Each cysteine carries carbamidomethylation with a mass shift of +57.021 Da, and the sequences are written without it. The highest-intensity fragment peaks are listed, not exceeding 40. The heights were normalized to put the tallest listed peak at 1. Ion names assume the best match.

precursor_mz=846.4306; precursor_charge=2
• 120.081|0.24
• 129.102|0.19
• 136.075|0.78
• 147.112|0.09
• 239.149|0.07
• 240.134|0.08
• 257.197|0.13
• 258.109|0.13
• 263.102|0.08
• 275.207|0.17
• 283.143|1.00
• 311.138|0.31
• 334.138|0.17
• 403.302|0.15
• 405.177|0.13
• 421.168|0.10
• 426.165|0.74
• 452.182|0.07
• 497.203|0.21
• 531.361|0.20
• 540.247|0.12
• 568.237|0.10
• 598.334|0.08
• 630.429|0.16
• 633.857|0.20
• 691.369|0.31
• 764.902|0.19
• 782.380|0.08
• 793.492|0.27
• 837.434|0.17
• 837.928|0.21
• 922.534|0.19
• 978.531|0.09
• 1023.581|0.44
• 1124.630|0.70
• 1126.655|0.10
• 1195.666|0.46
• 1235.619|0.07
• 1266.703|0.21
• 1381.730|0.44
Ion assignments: immonium F 120.081, y1-H2O 129.102, immonium Y 136.075, y1 147.112, y2-H2O 257.197, int(DAA) 258.109, int(FD) 263.102, y2 275.207, a2 283.143, b2 311.138, int(FDA) 334.138, y3 403.302, int(FDAA) 405.177, b3 426.165, b4 497.203, y4 531.361, a5 540.247, b5 568.237, y10^2 598.334, y5 630.429, y11^2 633.857, y12^2 691.369, y13^2 764.902, y6 793.492, parent-H2O^2 837.434, parent-NH3^2 837.928, y7 922.534, y8 1023.581, y9 1124.630, y10 1195.666, y11 1266.703, y12 1381.730
Suggested sequence: YFDAATTEYVQKKK, 99%
Mods: none
Error: -5.9 ppm
Precursor neutral mass: 1690.847 Da
Stretches of unproven order: none

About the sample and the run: The sample was prepared from Homo sapiens. Digestion: trypsin. Fragmented by HCD.